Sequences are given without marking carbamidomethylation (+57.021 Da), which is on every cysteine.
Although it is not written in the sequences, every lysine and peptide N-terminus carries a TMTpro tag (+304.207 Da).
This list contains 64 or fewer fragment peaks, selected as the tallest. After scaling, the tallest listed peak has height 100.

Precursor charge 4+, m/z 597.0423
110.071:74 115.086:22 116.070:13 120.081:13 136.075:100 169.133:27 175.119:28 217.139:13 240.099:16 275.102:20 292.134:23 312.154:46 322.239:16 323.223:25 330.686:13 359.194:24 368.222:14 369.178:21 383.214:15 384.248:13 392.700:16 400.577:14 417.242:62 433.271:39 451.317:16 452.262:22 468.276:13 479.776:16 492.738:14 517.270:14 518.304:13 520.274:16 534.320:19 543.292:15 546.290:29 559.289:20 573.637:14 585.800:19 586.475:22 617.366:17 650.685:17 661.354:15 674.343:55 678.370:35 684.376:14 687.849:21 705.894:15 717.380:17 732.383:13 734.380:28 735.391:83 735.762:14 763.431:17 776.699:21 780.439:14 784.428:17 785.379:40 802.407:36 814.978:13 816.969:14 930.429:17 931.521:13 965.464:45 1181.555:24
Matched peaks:
136.075 Y immonium
175.119 y1
312.154 int. PVD
369.178 int. GPVD
392.700 y6-H2O++
417.242 y3
433.271 b1
534.320 b2
546.290 y4
661.354 b4-NH3
674.343 y5
678.370 b4
717.380 b5-H2O
735.391 b5
785.379 y6-NH3
802.407 y6
931.521 b7
965.464 y7
1181.555 y9
Leading candidate: QTSGGPVDASSEYQQELER - 99%
Formula: C93[13C]7H158N26[15N]2O39 | Mass error: -0.7 ppm | Matched intensity: 47% | Bond coverage: 12 of 18 | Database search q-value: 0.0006 | Neutral mass: 2384.140 Da | Residues whose order the peaks leave open: S3-G4, P6-V7, D8-S10, S11-E12, L17-E18

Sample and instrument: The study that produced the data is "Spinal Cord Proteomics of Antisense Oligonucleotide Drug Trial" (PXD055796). Source organism: Homo sapiens. Recorded for this sample: run type: fraction series; material: spinal cord tissue; extract: high-pH reversed-phase peptide fraction; fraction: 24. Digestion was done with trypsin. The measurements used Orbitrap Astral as the mass spectrometer and HCD for fragmentation.